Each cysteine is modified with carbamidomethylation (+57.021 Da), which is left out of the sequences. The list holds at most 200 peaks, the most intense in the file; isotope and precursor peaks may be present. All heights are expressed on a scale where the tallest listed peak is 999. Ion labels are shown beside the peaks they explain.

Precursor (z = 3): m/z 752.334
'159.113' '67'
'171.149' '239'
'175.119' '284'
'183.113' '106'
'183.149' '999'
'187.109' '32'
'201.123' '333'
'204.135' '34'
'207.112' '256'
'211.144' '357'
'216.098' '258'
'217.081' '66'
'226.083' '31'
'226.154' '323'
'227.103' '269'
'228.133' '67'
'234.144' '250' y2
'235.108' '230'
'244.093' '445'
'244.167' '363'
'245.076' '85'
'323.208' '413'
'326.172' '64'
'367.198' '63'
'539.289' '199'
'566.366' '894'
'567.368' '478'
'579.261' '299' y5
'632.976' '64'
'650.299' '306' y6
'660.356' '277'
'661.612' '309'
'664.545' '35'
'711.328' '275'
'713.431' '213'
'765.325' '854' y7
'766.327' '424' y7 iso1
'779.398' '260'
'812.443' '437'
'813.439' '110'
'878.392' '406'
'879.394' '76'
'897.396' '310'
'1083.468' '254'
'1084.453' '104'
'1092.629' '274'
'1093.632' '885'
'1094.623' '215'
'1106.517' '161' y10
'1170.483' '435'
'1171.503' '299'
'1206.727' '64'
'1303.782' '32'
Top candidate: GTNEVDEEFQDLIDASEESK
Assignment confidence: high
Other contenders: n/a
Formula: C93H143N23O42; Calculated monoisotopic mass: 2253.9761 Da; Bond coverage: 5 of 19; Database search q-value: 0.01; Protein: Sugar transport protein 4 (STP4, Q39228); Protein positions: 246-265; Observed mass: 2253.980 Da

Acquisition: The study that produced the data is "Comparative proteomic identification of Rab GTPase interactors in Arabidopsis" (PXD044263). Taxon: Arabidopsis thaliana. Sample details: strain: Col-0; material: roots; treatment: naphthyl acetic acid; dose: 5 µM; time: 3 days after treatment (17 days growth); medium: 0.3x Murashige and Skoog, 1% sucrose, liquid; extract: anti-GFP co-immunoprecipitation of crosslinked microsomes. Proteins were proteolysed with trypsin. Data acquired on Q Exactive.